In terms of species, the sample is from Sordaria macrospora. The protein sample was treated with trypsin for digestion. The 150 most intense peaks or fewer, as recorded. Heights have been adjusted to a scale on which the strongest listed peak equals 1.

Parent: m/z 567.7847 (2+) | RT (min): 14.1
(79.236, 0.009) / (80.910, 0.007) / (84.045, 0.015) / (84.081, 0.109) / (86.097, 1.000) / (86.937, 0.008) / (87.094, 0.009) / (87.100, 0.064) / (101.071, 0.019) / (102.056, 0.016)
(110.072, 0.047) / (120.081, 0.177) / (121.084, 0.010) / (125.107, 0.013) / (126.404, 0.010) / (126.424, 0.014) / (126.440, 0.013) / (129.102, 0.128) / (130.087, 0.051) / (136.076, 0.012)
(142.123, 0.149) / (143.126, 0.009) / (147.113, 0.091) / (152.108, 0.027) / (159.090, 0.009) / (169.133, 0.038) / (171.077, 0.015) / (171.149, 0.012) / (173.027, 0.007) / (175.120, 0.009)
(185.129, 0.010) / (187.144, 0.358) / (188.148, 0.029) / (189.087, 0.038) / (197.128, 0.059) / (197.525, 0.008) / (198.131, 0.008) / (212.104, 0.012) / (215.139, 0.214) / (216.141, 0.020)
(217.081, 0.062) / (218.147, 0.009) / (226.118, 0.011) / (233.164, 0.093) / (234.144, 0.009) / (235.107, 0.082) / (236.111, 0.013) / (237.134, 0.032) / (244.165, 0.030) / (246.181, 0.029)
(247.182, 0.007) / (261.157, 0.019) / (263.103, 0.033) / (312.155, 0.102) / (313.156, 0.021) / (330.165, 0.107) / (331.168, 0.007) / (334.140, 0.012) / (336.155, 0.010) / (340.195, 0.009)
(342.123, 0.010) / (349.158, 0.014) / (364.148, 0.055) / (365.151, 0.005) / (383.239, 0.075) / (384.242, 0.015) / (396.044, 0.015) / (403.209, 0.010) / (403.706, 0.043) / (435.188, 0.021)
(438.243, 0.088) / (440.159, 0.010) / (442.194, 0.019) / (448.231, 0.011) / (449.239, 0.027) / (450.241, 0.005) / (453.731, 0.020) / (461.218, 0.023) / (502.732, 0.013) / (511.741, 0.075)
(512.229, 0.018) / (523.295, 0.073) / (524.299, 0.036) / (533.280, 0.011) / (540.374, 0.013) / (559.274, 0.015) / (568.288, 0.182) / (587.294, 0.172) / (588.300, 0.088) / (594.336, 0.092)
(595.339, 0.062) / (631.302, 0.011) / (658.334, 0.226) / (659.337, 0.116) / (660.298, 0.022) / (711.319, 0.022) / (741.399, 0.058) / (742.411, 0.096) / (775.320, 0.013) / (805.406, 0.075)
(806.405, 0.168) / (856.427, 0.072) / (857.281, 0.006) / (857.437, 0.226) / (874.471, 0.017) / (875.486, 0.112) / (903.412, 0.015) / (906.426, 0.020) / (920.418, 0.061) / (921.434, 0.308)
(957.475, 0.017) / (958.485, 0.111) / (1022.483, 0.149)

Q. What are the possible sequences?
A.
1. ITDFAGM(ox)HVK [almost certain]

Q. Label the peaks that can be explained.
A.
147.113	y(1)
246.181	y(2)
383.239	y(3)
587.294	y(5)
658.334	y(6)
805.406	y(7)
403.209	y(7)++
920.418	y(8)
215.139	b(2)
330.165	b(3)
129.102	y(1)-H2O
130.087	y(1)-NH3
523.295	y(5)-CH4SO
594.336	y(6)-CH4SO
741.399	y(7)-CH4SO
856.427	y(8)-CH4SO
957.475	y(9)-CH4SO
502.732	y(9)-NH3++
197.128	b(2)-H2O
312.155	b(3)-H2O
187.144	a(2)
559.274	precursor-NH3++
189.087	TD-CO internal
217.081	TD internal
235.107	DF-CO internal
237.134	HV internal
263.103	DF internal
334.140	DFA internal
342.123	GM(ox)H internal
364.148	TDF internal
435.188	TDFA internal
84.081	imm. K-NH3
86.097	imm. L/I
110.072	imm. H
120.081	imm. F
87.100	imm. L/I M+1
121.084	imm. F M+1
188.148	a(2) M+1
198.131	b(2)-H2O M+1
216.141	b(2) M+1
236.111	DF-CO internal M+1
247.182	y(2) M+1
313.156	b(3)-H2O M+1
331.168	b(3) M+1
365.151	TDF internal M+1
384.242	y(3) M+1
524.299	y(5)-CH4SO M+1
588.300	y(5) M+1
595.339	y(6)-CH4SO M+1
659.337	y(6) M+1

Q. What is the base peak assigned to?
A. The ion imm. L/I gives the peak at m/z 86.097; it corresponds to the immonium ion of leucine or isoleucine.